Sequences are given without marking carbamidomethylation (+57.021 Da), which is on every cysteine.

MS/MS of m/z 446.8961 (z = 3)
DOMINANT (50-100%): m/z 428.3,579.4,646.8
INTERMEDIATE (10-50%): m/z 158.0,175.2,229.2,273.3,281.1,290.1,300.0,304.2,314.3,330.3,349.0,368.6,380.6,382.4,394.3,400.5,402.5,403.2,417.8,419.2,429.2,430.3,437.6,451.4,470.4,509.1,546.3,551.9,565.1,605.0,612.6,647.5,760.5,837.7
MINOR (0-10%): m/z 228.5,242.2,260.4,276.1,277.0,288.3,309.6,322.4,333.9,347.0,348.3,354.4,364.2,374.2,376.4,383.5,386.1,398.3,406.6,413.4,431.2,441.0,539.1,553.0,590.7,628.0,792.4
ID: LADFEAIQEFR
Chance of being right: 99%
Next best: none
PTMs: none
Molecular formula: C61H91N15O19
Calculated mass: 1337.6616 Da
Cleavages seen: 5 of 10
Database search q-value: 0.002
Protein: Pyruvate:ferredoxin oxidoreductase (nifJ, A0A1F2PLS7)
Position in protein: 194-204
Species: Acetobacterium wieringae
Precursor neutral mass: 1337.666 Da
Matched peaks: 175.2 [y1+]; 290.1 [y4++]; 304.2 [y2-H2O+]; 347.0 [y5++]; 380.6 [b7++]; 382.4 [y6++]; 451.4 [y3+]; 579.4 [y4+]; 647.5 [b6+]; 760.5 [b7+]

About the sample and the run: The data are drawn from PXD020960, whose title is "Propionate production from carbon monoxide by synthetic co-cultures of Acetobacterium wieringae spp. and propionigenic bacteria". Species listed for the study: Acetobacterium wieringae and Anaerotignum neopropionicum DSM 3847. The sample: strain: Acetobacterium wieringae strain JM + Anaerotignum neopropionicum DSM 3847; material: cell pellet; treatment: carbon monoxide with 20 mM acetate; medium: basal medium with 1 mM formate, 0.1 g/L yeast extract, 20 mM acetate, CO/N2/CO2 (50:30:20) headspace; time: day 4; extract: SDS lysate, in-gel trypsin digest; fraction: gel slice 1. Digest: trypsin. The peptide ions were fragmented by CID; the mass spectrometer was LTQ Orbitrap. The fragment scans are low resolution (about ±0.5 m/z).